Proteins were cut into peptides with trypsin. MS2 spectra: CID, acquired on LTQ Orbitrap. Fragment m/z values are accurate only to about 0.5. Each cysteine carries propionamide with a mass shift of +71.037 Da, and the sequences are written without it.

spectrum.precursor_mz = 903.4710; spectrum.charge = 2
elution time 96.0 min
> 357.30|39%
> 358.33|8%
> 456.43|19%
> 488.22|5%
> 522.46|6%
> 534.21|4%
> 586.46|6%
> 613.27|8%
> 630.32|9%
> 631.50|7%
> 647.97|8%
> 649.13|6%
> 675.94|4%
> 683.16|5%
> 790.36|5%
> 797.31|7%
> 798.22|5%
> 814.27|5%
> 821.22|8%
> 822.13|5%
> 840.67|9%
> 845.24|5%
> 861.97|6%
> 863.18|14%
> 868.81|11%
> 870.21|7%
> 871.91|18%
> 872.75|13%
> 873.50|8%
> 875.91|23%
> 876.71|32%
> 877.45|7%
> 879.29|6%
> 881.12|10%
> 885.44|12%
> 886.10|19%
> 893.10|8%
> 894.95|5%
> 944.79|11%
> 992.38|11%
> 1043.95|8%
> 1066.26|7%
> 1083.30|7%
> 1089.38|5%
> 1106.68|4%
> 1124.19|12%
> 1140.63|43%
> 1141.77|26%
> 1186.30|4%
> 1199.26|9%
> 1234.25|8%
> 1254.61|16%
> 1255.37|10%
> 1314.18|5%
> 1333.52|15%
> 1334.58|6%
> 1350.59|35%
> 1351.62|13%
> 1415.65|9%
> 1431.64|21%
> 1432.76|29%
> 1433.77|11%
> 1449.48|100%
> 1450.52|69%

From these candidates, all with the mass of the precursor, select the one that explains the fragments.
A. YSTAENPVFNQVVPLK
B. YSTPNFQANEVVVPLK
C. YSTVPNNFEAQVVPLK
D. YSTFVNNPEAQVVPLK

(A)
b and y ions matched: 13 for A, 5 for B, 7 for C and 6 for D.

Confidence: 99%
Marked peaks: 357.30 (y3); 358.33 (y3 M+1); 456.43 (y4); 522.46 (y9++); 534.21 (b5-H2O); 797.31 (y7); 845.24 (b8-NH3); 992.38 (b9-NH3); 1140.63 (y10); 1141.77 (y10 M+1); 1254.61 (y11); 1333.52 (b12-NH3); 1334.58 (b12-NH3 M+1); 1350.59 (b12); 1351.62 (b12 M+1); 1431.64 (b13-H2O); 1432.76 (b13-NH3); 1433.77 (b13-NH3 M+1); 1449.48 (b13); 1450.52 (b13 M+1)